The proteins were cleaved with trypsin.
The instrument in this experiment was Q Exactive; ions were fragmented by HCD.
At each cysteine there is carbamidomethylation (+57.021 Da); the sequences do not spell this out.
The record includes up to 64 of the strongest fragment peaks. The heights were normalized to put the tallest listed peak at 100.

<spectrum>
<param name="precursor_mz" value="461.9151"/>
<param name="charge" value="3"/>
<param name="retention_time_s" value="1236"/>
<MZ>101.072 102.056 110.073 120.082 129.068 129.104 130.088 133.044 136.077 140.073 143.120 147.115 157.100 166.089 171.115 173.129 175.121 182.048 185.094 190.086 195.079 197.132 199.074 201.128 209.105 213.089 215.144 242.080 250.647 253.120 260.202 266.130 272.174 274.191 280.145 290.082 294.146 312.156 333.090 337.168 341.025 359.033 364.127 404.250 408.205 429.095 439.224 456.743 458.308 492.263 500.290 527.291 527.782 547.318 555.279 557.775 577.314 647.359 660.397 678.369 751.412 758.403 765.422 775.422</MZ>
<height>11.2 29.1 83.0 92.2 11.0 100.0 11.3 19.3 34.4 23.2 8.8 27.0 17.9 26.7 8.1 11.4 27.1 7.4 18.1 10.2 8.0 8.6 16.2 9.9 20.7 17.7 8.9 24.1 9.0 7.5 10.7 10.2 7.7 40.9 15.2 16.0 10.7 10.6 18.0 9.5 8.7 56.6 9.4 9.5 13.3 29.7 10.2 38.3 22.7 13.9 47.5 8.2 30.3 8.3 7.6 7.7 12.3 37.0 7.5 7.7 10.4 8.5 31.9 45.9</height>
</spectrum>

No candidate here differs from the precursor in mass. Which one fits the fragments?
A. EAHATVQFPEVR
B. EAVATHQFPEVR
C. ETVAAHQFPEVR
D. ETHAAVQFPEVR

C, sequence ETVAAHQFPEVR. Matched fragment ions of the b and y series: 6 for A, 7 for B, 10 for C and 7 for D.

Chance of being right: 90%
Peak annotations:
101.072	imm(Q)
102.056	a1
110.073	imm(H)
120.082	imm(F)
175.121	y1
213.089	b2-18
250.647	y4^2
274.191	y2
280.145	int AAH
312.156	b3-18
337.168	int AHQ
408.205	int AAHQ
456.743	y7^2
492.263	y8^2
500.290	y4
527.782	y9^2
577.314	y10^2
647.359	y5
775.422	y6